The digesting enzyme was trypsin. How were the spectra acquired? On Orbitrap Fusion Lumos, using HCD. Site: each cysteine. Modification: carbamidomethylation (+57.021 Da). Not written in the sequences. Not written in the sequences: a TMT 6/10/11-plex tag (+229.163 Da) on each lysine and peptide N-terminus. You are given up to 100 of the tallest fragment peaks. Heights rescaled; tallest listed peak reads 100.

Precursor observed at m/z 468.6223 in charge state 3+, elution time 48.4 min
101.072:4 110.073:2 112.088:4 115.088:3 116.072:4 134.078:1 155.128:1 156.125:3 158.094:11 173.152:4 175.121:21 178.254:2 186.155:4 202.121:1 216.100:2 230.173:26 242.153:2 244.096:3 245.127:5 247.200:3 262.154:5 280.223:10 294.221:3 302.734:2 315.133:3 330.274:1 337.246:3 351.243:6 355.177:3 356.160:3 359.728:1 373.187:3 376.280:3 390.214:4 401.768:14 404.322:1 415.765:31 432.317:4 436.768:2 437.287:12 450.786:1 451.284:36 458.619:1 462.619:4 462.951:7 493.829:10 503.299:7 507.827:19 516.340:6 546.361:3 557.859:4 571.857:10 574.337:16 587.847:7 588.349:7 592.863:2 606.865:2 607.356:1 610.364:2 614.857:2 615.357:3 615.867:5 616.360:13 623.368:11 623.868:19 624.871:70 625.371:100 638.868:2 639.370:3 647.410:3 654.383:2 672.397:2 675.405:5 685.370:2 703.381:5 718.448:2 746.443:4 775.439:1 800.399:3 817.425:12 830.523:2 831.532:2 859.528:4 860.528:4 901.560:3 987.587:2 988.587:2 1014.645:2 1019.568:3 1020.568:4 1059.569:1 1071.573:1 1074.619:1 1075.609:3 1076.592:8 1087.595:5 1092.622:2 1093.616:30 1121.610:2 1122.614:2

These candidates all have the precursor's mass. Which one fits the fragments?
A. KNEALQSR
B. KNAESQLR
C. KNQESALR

A, KNEALQSR. b and y ions matched in the spectrum: 16 for A, 10 for B and 6 for C.

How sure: confident
Ion assignments: 175.121 is y1+ | 262.154 is y2+ | 390.214 is y3+ | 503.299 is y4+ | 574.337 is y5+ | 703.381 is y6+ | 817.425 is y7+ | 294.221 is b1++ | 351.243 is b2++ | 830.523 is b3+ | 415.765 is b3++ | 901.560 is b4+ | 451.284 is b4++ | 1014.645 is b5+ | 507.827 is b5++ | 571.857 is b6++ | 158.094 is y1-NH3+ | 245.127 is y2-NH3+ | 373.187 is y3-NH3+ | 685.370 is y6-H2O+ | 800.399 is y7-NH3+ | 606.865 is b7-NH3++ | 462.619 is prec-H2O+++ | 462.951 is prec-NH3+++ | 315.133 is int NEA | 101.072 is imm Q | 112.088 is imm R-NH3 | 230.173 is whole tag